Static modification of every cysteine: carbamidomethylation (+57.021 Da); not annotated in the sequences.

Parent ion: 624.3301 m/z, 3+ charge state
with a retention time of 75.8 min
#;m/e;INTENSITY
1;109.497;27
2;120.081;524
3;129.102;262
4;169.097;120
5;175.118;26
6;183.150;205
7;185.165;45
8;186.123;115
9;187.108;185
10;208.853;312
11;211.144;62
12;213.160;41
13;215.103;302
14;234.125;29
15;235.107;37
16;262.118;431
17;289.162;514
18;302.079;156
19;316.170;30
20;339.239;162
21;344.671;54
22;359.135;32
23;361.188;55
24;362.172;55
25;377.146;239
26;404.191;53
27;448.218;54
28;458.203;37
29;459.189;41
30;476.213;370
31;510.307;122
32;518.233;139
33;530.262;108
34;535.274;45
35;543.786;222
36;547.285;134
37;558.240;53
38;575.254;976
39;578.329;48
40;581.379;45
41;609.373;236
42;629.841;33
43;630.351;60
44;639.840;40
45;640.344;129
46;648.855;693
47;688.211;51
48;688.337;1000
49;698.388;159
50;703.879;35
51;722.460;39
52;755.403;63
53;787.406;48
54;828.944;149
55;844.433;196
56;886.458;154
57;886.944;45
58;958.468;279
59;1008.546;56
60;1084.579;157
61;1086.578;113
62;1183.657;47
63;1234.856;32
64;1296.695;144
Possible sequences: {"VDFNVPIKNGVIGNDNR": 0.99}
Formula: C81H131N25O26
Error: -0.7 ppm
Explained intensity: 81%
Cleavages seen: 15 of 16
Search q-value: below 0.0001
Species: Liquorilactobacillus hordei
Observed mass: 1869.968 Da
Annotation:
y6 688.337
y5 575.254
y12 2+ 648.855
imm F 120.081
y2 289.162
FN internal 262.118
b4 476.213
b2 215.103
y9 958.468
DFN internal 377.146
PIKNGV internal 609.373
y10 2+ 543.786
PI-CO internal 183.150
y8 844.433
a2 187.108
PIK internal 339.239
y13 2+ 698.388
b10 1084.579
y16 2+ 886.458
y15 2+ 828.944
y12 1296.695
y4 518.233
PIKNG internal 510.307
y10 1086.578
y14 2+ 755.403
PI internal 211.144
b3 362.172
FNV internal 361.188
y6 2+ 344.671
a4 448.218
y3 404.191
y7 787.406
b11 1183.657
y10-NH3 2+ 535.274
VI-CO internal 185.165
b4-NH3 459.189
VI internal 213.160
b4-H2O 458.203
FN-CO internal 234.125
y1 175.118

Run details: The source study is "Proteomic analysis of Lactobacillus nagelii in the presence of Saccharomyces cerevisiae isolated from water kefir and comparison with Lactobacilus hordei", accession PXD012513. Sample details: organism: Liquorilactobacillus hordei; strain: TMW 1.1822; material: whole culture cells; treatment: none (single culture); time: 10 hour; medium: water kefir medium. Digestion enzyme: trypsin. Setup: Q Exactive HF, HCD.